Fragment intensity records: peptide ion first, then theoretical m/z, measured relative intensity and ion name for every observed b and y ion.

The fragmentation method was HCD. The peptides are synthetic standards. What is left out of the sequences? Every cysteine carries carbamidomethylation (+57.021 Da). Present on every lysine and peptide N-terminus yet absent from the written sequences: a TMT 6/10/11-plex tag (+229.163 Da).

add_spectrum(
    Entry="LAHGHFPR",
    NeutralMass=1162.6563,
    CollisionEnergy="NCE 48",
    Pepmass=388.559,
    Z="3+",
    mass=[175.119,272.172,343.254,414.291,419.240,551.350,556.299,608.372,613.320],
    intensity=[580,350,1000,570,180,40,30,40,40],
    annotation=["y1","y2","b1","b2","y3","b3","y4","b4","y5"]
)

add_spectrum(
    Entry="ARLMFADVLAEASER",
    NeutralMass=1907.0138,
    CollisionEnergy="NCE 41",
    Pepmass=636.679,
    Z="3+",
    mass=[175.119,229.158,285.700,301.207,304.162,351.220,391.194,424.754,457.308,460.273,462.231,517.786,567.321,591.273,623.863,659.381,662.310,723.902,775.394,874.463,989.490,1034.565,1060.527,1133.634],
    intensity=[370,120,20,20,30,50,50,50,10,60,230,1000,180,90,120,70,200,40,100,80,20,80,20,10],
    annotation=["y1","b2++","b3++","b1","y2","b4++","y3","b5++","b2","b6++","y4","b7++","b8++","y5","b9++","b10++","y6","b11++","y7","y8","y9","b7","y10","b8"]
)

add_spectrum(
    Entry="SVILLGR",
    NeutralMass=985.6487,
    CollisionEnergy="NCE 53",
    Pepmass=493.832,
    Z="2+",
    mass=[175.119,232.140,317.202,345.224,416.271,458.309,529.355,571.393,642.439,670.461],
    intensity=[480,130,600,100,1000,80,510,30,80,20],
    annotation=["y1","y2","b1","y3","b2","y4","b3","y5","b4","y6"]
)

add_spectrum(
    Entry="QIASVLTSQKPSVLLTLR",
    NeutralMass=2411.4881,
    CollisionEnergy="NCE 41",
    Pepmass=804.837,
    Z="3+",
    mass=[175.119,288.203,358.229,389.251,471.313,502.335,542.350,615.419,629.382,692.448,714.487,728.450,735.964,757.969,786.488,801.519,841.534,843.030,850.011,892.564,898.572,936.080,942.582,956.088,971.599,1012.630,1028.141,1029.614,1119.696,1157.673,1255.830,1383.889,1470.921,1571.968],
    intensity=[520,90,1000,70,410,80,350,90,490,40,40,350,100,210,80,50,230,80,90,20,580,40,80,80,80,40,50,30,30,40,60,30,60,40],
    annotation=["y1","y2","b1","y3","b2","y4","b3","y5","b4","y10++","y6","b5","y11++","b10++","y12++","y7","b6","y13++","b12++","y14++","y8","y15++","b7","b14++","y16++","b15++","y17++","b8","b17++","b9","y9","y10","y11","y12"]
)

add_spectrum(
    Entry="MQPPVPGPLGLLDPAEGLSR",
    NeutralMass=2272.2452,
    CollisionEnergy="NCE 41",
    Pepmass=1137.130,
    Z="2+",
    mass=[175.119,262.151,361.211,432.257,489.269,561.299,586.322,632.336,683.375,729.389,746.412,782.443,844.416,957.500,1127.605,1337.742,1394.764,1491.817,1687.938,1784.990],
    intensity=[40,10,220,110,300,10,50,10,20,1000,10,60,20,20,20,10,10,70,10,20],
    annotation=["y1","y2","b1","y4","b2","y5","b3","y6","b4","y7","y15++","b5","y8","y9","y11","y13","y14","y15","y17","y18"]
)

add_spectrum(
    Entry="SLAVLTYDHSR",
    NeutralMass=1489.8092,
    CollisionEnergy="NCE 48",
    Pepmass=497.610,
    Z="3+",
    mass=[175.119,200.109,257.622,262.151,317.202,399.210,430.286,501.323,514.237,600.392,677.300,713.476,778.348],
    intensity=[190,30,10,110,350,390,650,1000,80,220,50,20,50],
    annotation=["y1","y3++","y4++","y2","b1","y3","b2","b3","y4","b4","y5","b5","y6"]
)